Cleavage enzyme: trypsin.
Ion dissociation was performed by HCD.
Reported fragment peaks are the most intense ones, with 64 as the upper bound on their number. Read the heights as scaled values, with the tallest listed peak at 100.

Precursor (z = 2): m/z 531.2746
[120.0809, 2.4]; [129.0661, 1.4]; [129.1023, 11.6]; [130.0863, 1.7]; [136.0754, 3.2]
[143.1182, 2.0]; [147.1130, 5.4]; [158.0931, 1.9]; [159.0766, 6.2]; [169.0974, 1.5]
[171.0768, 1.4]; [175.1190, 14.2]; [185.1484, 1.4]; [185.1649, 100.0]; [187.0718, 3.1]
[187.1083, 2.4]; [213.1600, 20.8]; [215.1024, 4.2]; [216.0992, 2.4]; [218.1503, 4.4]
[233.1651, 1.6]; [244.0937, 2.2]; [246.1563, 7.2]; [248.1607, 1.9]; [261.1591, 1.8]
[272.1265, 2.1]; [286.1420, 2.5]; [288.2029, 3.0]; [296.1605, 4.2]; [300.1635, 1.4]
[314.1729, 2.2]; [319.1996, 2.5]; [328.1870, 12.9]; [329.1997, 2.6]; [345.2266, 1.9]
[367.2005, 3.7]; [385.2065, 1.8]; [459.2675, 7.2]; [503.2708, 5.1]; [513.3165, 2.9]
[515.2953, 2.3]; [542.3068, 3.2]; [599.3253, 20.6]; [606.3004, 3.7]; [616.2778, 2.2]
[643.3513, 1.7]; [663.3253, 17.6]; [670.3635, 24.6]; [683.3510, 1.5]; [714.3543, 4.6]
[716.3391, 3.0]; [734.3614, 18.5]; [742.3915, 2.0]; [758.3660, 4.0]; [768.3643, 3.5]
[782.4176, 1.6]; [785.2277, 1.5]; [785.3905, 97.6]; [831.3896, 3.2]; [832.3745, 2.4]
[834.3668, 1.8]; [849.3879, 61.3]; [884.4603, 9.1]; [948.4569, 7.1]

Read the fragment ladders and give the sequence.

The precursor at m/z 531.2746 with charge 2+ has a neutral mass of 1060.535 Da.

y ions, from the C-terminus, starting at water plus a proton (19.018):
y1 175.1190: +156.1012 = R
y2 246.1563: +71.0373 = A
y3 345.2266: +99.0703 = V
y4 459.2675: +114.0409 = N
y5 606.3004: +147.0329 = M(+15.99)
y6 663.3253: +57.0249 = G
y7 734.3614: +71.0361 = A
y8 849.3879: +115.0265 = D
y9 948.4569: +99.0690 = V
Taking the last y ion from MH+ leaves 113.09 = L/I

Start at 1.007 (a proton) and follow the b series from the N-terminus:
b2 213.1600: +212.1527 = possibly L/I + V (order not shown)
b3 328.1870: +115.0270 = D

Answer: the peptide is LVDAGM(+15.99)NVAR, with calculated mass 1060.534 Da. The ladders do not distinguish L from I.

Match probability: 99%
Annotated peaks: 175.1190 y1, 246.1563 y2, 345.2266 y3, 459.2675 y4, 606.3004 y5, 663.3253 y6, 734.3614 y7, 849.3879 y8, 948.4569 y9, 213.1600 b2, 328.1870 b3, 158.0931 y1-NH3, 542.3068 y5-CH4SO, 599.3253 y6-CH4SO, 670.3635 y7-CH4SO, 785.3905 y8-CH4SO, 884.4603 y9-CH4SO, 185.1649 a2, 129.0661 int(AG), 159.0766 int(DA-CO), 187.0718 int(DA), 187.1083 int(VD-CO), 215.1024 int(VD), 244.0937 int(DAG), 286.1420 int(VDA)